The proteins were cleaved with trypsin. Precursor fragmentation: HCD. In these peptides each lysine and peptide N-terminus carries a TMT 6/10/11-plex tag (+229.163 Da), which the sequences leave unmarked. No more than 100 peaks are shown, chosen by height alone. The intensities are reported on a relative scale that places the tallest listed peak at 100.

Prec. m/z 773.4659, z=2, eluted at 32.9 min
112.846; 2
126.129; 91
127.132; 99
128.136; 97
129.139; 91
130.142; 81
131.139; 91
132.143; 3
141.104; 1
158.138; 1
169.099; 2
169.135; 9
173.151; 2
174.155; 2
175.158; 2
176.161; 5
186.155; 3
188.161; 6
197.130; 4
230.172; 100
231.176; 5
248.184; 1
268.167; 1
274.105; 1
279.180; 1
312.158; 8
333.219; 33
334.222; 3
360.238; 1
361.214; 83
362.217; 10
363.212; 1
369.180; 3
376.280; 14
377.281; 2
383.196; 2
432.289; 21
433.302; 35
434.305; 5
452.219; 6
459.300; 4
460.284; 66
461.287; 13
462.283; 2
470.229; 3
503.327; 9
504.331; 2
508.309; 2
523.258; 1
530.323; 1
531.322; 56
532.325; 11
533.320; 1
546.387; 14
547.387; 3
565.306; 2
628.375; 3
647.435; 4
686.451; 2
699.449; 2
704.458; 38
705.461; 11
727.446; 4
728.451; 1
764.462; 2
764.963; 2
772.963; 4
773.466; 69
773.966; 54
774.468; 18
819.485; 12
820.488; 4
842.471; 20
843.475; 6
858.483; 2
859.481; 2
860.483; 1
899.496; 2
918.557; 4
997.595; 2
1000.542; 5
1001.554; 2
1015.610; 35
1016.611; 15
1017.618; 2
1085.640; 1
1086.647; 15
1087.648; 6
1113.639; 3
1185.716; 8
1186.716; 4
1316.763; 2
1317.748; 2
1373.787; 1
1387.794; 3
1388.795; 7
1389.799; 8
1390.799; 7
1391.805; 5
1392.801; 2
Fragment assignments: 376.28 (y1), 433.30 (y2), 546.39 (y3), 647.44 (y4), 704.46 (y5), 819.49 (y6), 918.56 (y7), 1015.61 (y8), 508.31 (y8 2+), 1086.65 (y9), 1185.72 (y10), 361.21 (b1), 460.28 (b2), 531.32 (b3), 628.38 (b4), 727.45 (b5), 842.47 (b6), 899.50 (b7), 1000.54 (b8), 1113.64 (b9), 686.45 (y5-H2O), 997.60 (y8-H2O), 333.22 (a1), 432.29 (a2), 503.33 (a3), 699.45 (a5), 1085.64 (a9), 764.46 (precursor-H2O 2+), 773.47 (precursor 2+), 141.10 (internal AP-CO), 169.10 (internal AP), 169.14 (internal PV-CO), 197.13 (internal PV), 268.17 (internal VAP), 274.11 (internal DGT), 312.16 (internal PVD), 369.18 (internal PVDG), 383.20 (internal APVD), 470.23 (internal PVDGT), 230.17 (cleaved tag), 126.13 (reporter ion), 127.13 (reporter ion), 128.14 (reporter ion), 129.14 (reporter ion), 130.14 (reporter ion), 131.14 (reporter ion), 132.14 (reporter ion 13C), 231.18 (cleaved tag 13C), 334.22 (a1 13C), 362.22 (b1 13C), 377.28 (y1 13C), 434.31 (y2 13C), 461.29 (b2 13C), 504.33 (a3 13C), 532.33 (b3 13C), 547.39 (y3 13C), 705.46 (y5 13C), 728.45 (b5 13C), 764.96 (precursor-H2O 2+ 13C), 773.97 (precursor 2+ 13C), 774.47 (precursor 2+ 13C2), 820.49 (y6 13C), 843.48 (b6 13C), 1001.55 (b8 13C), 1016.61 (y8 13C), 1017.62 (y8 13C2), 1087.65 (y9 13C), 1186.72 (y10 13C)
ID: MVAPVDGTIGK
ID confidence: firm
Also possible: -
Chemical formula: C63[13C]8H122N14[15N]2O19S
Theoretical neutral mass: 1544.9002 Da
Explained intensity: 94%